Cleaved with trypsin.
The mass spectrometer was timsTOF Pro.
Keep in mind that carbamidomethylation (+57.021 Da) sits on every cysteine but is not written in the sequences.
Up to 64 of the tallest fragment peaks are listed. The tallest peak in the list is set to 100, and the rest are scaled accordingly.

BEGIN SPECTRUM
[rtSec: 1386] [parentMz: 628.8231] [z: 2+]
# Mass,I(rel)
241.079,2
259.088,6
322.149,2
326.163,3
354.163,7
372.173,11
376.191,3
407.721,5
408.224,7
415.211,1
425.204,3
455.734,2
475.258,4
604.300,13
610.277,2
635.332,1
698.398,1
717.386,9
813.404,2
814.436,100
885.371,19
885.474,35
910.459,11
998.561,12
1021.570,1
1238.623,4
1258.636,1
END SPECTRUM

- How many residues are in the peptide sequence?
  Residues: 12.

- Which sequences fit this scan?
  EEIAPIEVSGGR, 99%

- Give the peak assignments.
  241.079,b_2-H2O
259.088,b_2
354.163,b_3-H2O
372.173,b_3
376.191,y_4
407.721,y_8 2+
425.204,b_4-H2O
475.258,y_5
604.300,y_6
635.332,b_6-H2O
717.386,y_7
814.436,y_8
885.474,y_9
998.561,y_10